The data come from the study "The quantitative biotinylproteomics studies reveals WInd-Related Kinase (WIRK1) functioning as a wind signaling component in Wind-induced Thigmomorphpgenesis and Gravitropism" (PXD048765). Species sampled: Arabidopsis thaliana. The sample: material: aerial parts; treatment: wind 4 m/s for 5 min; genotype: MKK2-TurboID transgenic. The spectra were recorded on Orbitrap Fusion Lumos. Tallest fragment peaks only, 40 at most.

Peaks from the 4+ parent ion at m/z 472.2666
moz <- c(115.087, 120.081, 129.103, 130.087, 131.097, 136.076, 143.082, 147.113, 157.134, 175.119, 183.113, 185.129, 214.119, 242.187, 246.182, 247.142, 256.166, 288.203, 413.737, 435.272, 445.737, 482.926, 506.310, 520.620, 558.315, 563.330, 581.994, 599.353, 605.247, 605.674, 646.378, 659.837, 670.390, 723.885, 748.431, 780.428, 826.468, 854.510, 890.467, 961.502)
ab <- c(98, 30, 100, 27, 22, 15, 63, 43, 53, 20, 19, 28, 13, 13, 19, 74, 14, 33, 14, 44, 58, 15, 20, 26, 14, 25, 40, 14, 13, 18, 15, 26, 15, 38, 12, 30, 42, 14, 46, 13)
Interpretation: AAAILKDNKAPM(ox)AESLVK - very high, 99%
Modifications: oxidation on M12
Molecular formula: C82H144N22O26S
Source protein: NADP-dependent glyceraldehyde-3-phosphate dehydrogenase (ALDH11A3, Q1WIQ6)
Position in protein: 84-101
What each peak is:
mz,ion
129.103,y(1)-H2O
115.087,a(2)
143.082,b(2)
445.737,y(8) 2+
157.134,AI-CO internal
890.467,y(8)
147.113,y(1)
826.468,y(8)-CH4SO
581.994,y(16) 3+
723.885,y(13) 2+
780.428,y(14) 2+
185.129,AI internal
130.087,y(1)-NH3
520.620,y(14) 3+
659.837,y(12) 2+
246.182,y(2)
605.674,y(17) 3+
646.378,y(6)
482.926,y(13) 3+
256.166,AAI internal
413.737,y(8)-CH4SO 2+
558.315,y(15) 3+
961.502,y(9)
214.119,b(3)
242.187,LK internal
748.431,y(14)-CH4SO 2+